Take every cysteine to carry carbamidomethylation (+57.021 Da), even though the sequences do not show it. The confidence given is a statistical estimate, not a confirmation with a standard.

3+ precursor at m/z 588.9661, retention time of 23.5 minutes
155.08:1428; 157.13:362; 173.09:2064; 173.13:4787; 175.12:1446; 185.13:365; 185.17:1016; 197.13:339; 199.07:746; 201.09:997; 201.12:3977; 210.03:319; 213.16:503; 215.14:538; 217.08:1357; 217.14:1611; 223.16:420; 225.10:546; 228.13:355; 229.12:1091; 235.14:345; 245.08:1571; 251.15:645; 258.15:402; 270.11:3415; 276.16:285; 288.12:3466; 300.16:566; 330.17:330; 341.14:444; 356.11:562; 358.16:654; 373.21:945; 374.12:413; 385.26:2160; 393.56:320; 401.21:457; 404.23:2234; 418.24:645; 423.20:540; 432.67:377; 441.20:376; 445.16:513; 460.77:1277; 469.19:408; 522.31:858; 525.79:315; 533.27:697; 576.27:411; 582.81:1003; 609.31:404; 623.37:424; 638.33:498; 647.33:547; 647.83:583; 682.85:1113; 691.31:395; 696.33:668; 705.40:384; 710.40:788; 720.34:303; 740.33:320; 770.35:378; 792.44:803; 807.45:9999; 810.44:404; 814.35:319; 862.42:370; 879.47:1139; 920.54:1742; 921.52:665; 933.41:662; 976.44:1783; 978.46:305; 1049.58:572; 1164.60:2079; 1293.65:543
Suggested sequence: ATDIAEN(deam)ELPSTHPIR, 98%
Mods: deamidation on N7; Theoretical neutral mass: 1763.8690 Da; Mass error: +4.2 ppm; Matched intensity: 66%; Bond coverage: 13 of 15; Neutral mass: 1763.876 Da
Assigned peaks:
- y7, 807.45
- internal DI-CO, 201.12
- b3, 288.12
- b3-H2O, 270.11
- y7++, 404.23
- y3, 385.26
- y10, 1164.60
- b2, 173.09
- y8, 920.54
- internal EN(deam), 245.08
- y1, 175.12
- b2-H2O, 155.08
- internal TD, 217.08
- y8++, 460.77
- y12++, 682.85
- internal DI, 229.12
- y10++, 582.81
- internal AE, 201.09
- a4, 373.21
- y4, 522.31
- y6, 710.40
- internal TD-H2O, 199.07
- internal N(deam)EL, 358.16
- y9, 1049.58
- internal DIA, 300.16
- y11++, 647.33
- y11, 1293.65
- internal PSTH, 423.20
- internal AEN(deam)E, 445.16
- y11-H2O++, 638.33
- b4, 401.21
- y5, 623.37
- internal IA, 185.13
- internal IA-CO, 157.13
- internal TDI, 330.17

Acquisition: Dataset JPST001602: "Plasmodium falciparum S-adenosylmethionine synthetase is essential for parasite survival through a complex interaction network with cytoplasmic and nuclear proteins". The sample: organism: Plasmodium falciparum; strain: NF54; extract: streptavidin pull-down of biotinylated proteins; method: nanoLC-MS/MS Orbitrap Exploris 480 DDA positive mode. Proteolytic enzyme: trypsin. Note that fragmentation was by HCD.